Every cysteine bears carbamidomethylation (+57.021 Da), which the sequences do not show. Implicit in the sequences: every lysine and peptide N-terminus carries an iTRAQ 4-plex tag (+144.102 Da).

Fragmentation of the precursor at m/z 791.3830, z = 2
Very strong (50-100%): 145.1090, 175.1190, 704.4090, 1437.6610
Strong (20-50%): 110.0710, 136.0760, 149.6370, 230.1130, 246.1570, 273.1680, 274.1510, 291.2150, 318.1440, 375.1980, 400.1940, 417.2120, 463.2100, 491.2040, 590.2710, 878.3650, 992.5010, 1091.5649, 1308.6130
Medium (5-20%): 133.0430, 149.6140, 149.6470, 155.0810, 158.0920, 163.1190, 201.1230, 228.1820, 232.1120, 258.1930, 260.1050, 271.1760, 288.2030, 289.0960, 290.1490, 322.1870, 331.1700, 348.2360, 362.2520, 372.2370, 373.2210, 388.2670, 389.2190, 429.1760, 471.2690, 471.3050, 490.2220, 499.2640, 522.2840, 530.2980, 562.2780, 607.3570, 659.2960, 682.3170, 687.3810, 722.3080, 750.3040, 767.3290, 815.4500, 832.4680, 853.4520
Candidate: EGCVCQPGYVLR - almost certain
Modified residues: only the fixed ones
Observed mass: 1580.751 Da
Stretches of unproven order: G8-V10
Ion assignments:
175.12,y1+
288.20,y2+
607.36,y5+
704.41,y6+
832.47,y7+
992.50,y8+
1091.56,y9+
1308.61,y11+
274.15,b1+
331.17,b2+
491.20,b3+
590.27,b4+
750.30,b5+
878.37,b6+
158.09,y1-NH3+
271.18,y2-NH3+
687.38,y6-NH3+
246.16,a1+
463.21,a3+
562.28,a4+
722.31,a5+
155.08,PG internal
232.11,CV-CO internal
260.11,CV internal
289.10,CQ internal
318.14,PGY internal
417.21,PGYV internal
530.30,PGYVL internal
133.04,Imm-C(cam)
136.08,Imm-Y
145.11,tag ion

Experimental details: The sample under study is from Mus musculus. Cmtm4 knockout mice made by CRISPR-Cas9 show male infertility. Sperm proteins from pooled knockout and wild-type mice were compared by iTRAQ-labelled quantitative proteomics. Peptides were produced with trypsin as the protease. For these measurements the instrument was Q Exactive.